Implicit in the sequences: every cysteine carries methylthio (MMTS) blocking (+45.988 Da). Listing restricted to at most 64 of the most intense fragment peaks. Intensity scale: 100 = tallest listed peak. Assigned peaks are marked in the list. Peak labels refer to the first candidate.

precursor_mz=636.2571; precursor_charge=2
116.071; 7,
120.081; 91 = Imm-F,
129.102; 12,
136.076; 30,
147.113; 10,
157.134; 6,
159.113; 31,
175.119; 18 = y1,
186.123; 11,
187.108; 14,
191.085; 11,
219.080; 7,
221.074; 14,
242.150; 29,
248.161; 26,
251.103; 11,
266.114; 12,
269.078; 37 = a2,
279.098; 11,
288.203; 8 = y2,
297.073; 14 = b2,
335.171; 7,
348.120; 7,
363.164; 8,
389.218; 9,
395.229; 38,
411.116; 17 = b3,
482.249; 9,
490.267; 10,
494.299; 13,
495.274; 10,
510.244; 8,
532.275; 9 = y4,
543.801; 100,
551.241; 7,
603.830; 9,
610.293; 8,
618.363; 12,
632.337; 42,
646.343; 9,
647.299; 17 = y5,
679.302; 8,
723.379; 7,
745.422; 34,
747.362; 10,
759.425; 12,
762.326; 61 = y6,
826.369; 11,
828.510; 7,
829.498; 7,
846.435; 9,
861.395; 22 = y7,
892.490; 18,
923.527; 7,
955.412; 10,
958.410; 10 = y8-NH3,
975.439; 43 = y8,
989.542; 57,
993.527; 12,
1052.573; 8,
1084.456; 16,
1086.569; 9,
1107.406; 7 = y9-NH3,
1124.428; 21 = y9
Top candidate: FCNVDDDELR
Confidence in the match: 99%
Chemical formula: C51H78N14O20S2; Calculated monoisotopic mass: 1270.4958 Da; Error: +3.0 ppm; Backbone bonds with an ion: 8 of 9; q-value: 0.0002; Protein match: Cullin-associated NEDD8-dissociated protein 1 (Cand1, P97536); Location: 263-272; Stretches of unproven order: D7-E8

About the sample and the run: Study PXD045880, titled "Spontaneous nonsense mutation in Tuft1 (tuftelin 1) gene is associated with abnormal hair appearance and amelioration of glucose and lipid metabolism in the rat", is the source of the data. Sample species: Rattus norvegicus. Experimental condition: strain: BXH6 recombinant inbred; material: liver; genotype: wild type. The sample was digested using trypsin. Peptides were fragmented with HCD and the spectra were recorded on Orbitrap Exploris 480.